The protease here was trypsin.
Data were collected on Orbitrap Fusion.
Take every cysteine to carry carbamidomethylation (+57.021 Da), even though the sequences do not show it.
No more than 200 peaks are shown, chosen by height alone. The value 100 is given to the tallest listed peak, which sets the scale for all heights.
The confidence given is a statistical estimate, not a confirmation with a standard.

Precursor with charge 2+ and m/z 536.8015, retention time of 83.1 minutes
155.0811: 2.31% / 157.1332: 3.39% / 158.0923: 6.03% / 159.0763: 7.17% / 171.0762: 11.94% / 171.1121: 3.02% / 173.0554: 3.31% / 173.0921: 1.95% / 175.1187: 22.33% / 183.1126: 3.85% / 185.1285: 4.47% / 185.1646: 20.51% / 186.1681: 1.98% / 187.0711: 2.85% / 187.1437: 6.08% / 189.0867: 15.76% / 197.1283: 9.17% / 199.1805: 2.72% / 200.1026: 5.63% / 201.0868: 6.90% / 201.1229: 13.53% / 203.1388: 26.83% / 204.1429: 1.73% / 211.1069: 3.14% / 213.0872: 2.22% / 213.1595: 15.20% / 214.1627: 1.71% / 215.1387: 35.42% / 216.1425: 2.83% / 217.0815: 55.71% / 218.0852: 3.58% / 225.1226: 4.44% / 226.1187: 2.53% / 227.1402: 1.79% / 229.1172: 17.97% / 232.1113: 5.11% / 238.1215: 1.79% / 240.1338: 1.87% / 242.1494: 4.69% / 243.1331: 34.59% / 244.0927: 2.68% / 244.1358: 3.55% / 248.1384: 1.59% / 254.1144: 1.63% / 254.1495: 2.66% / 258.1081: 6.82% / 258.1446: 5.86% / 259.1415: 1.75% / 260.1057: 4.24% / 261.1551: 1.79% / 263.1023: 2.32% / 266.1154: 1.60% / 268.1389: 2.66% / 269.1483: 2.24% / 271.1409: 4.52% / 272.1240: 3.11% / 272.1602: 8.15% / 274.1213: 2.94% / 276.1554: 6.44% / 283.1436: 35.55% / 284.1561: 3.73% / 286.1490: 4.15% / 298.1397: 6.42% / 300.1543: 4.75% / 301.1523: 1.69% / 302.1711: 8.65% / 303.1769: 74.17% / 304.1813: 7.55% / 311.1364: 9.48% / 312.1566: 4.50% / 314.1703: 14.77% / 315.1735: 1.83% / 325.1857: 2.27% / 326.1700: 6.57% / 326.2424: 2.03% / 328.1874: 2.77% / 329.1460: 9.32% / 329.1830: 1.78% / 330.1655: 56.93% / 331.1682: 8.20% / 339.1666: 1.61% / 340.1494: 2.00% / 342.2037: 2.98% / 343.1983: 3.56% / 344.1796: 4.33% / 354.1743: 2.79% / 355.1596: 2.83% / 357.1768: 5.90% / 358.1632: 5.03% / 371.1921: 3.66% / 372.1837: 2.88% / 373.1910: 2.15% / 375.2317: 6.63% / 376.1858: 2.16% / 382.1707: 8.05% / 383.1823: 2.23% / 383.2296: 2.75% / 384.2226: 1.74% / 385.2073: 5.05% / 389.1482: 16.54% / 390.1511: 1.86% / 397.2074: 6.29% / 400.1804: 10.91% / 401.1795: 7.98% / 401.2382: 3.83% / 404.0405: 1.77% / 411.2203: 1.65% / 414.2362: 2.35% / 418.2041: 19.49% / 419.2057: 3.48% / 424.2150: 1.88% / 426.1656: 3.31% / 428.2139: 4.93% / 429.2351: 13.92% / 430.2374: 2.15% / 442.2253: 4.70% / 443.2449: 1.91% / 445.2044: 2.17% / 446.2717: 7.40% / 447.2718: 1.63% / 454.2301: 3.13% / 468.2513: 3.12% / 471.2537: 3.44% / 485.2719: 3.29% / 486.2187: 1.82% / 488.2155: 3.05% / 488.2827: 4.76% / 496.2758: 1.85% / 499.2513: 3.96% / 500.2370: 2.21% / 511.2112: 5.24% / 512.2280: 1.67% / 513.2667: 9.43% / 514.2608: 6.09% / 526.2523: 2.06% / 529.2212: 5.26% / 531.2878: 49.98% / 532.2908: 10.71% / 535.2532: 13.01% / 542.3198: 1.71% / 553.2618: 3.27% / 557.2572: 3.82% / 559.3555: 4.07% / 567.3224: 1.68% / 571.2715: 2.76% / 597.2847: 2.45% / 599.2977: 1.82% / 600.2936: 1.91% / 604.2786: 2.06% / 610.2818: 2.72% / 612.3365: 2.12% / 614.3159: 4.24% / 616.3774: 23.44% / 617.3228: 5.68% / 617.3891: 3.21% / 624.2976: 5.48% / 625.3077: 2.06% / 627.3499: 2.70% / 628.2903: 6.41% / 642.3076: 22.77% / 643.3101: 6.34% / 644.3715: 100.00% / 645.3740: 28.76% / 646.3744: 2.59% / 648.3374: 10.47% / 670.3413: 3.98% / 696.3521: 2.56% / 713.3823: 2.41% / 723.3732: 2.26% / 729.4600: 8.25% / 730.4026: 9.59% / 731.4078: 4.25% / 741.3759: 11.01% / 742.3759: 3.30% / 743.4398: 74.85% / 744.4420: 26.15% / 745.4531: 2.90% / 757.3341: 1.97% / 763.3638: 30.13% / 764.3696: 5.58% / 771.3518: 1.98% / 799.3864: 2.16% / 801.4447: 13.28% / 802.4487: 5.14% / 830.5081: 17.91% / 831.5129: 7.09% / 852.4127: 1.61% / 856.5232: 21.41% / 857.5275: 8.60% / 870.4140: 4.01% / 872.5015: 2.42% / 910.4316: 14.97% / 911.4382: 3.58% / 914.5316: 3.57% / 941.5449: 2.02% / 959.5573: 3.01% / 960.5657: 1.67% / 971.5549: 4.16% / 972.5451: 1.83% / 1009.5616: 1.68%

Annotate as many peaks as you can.
175.1187 is y1 +R | 303.1769 is y3 +GA | 418.2041 is y4 +D | 531.2878 is y5 +L | 644.3715 is y6 +I | 743.4398 is y7 +V | 856.5232 is y8 +I | 971.5549 is y9 +D | 217.0815 is b2 +TD | 330.1655 is b3 +I | 429.2351 is b4 +V | 542.3198 is b5 +I | 158.0923 is y1-NH3 | 286.1490 is y3-NH3 | 514.2608 is y5-NH3 | 627.3499 is y6-NH3 | 312.1566 is b3-H2O | 411.2203 is b4-H2O | 189.0867 is a2 | 302.1711 is a3 | 401.2382 is a4 | 173.0554 is internal-DG | 185.1646 is internal-IV-CO | 201.1229 is internal-DI-CO | 213.1595 is internal-IV | 229.1172 is internal-DI | 244.0927 is internal-DGA | 326.2424 is internal-IVI | 328.1874 is internal-DIV | 342.2037 is internal-ILD | 357.1768 is internal-LDGA | 186.1681 is internal-IV-CO isotope | 214.1627 is internal-IV isotope | 218.0852 is b2 isotope | 304.1813 is y3 isotope | 331.1682 is b3 isotope | 419.2057 is y4 isotope | 430.2374 is b4 isotope | 532.2908 is y5 isotope | 645.3740 is y6 isotope | 646.3744 is y6 2nd isotope | 744.4420 is y7 isotope | 857.5275 is y8 isotope

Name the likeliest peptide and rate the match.
TDIVILDGAR
Estimated probability: 99%
Next best: none close

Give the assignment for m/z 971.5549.
m/z 971.5549: y9, the last 9 residues (DIVILDGAR), charge 1+.

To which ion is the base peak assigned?
That peak, m/z 644.3715, is y6: the last 6 residues (ILDGAR), charge 1+.

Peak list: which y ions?
y1, y3, y4, y5, y6, y7, y8 and y9.